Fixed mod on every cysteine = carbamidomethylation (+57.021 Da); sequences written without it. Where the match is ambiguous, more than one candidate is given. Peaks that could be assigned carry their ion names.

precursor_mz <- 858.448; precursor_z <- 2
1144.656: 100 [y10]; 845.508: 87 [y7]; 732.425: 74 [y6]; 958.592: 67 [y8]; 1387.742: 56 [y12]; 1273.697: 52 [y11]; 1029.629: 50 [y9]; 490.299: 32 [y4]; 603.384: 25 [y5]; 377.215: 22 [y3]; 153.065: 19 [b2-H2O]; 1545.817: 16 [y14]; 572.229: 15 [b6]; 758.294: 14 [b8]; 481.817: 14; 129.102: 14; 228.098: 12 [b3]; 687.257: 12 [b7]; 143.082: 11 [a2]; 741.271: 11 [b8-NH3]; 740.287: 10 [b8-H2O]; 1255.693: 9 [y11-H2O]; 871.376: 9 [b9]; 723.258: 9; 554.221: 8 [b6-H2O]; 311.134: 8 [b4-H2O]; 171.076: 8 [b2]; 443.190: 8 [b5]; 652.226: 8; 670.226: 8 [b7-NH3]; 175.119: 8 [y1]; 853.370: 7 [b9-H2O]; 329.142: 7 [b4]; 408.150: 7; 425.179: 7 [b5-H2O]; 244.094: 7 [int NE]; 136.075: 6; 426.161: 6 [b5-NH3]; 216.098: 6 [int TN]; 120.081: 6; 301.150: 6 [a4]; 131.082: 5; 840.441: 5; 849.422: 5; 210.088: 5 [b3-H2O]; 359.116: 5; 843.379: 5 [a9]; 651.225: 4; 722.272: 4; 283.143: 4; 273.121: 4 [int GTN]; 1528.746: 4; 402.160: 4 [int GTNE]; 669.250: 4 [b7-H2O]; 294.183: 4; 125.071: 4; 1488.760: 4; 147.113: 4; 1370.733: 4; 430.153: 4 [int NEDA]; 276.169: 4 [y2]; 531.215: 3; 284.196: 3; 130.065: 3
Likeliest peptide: [Acetyl]-GAGTNEDALIEILTTR
Chance of being right: 99%
Modifications: acetylation on the N-terminus | Calculated mass: 1714.8737 Da | Share of listed intensity explained: 86% | Neutral mass: 1714.881 Da

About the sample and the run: The sample originates from Homo sapiens. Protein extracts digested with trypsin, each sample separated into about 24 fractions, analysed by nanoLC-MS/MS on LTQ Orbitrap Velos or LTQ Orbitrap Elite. enzyme=trypsin. Fragmented by HCD.